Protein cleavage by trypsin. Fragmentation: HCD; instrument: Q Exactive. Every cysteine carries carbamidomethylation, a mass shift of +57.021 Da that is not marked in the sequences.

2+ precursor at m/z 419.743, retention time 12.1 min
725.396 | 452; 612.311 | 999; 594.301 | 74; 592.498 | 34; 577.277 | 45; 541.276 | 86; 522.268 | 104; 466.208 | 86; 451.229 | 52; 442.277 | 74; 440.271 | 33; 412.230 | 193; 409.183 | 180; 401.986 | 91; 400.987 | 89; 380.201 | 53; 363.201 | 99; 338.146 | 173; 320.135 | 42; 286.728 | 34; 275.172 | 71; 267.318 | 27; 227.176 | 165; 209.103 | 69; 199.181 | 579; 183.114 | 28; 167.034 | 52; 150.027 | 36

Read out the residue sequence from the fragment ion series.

With m/z 419.743 and charge 2+, the precursor has a neutral mass of 837.471 Da.

Beginning at water plus a proton (19.018), read the y ions from the C-terminus:
y(n) 275.172: +256.154 = a gap, perhaps K + Q
y(n) 412.230: +137.058 = H
y(n) 541.276: +129.046 = E
y(n) 612.311: +71.035 = A
y(n) 725.396: +113.085 = L/I
From the last y ion to the whole peptide (MH+): 113.08 = L/I

Putting the steps together: LLAEH[256.154 Da]. This is not a full sequence. L is written for L/I.

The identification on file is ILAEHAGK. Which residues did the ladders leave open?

AGK weighs 256.154, for the gap of 256.154.
Its calculated mass is 837.471 Da, and the precursor gives 837.471.

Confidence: confident, 99%
Assignments: 275.17 y3, 412.23 y4, 541.28 y5, 612.31 y6, 725.40 y7, 363.20 y7 2+, 227.18 b2, 594.30 y6-H2O, 199.18 a2, 209.10 int. HA, 320.14 int. AEH-H2O, 338.15 int. AEH, 409.18 int. AEHA, 451.23 int. LAEH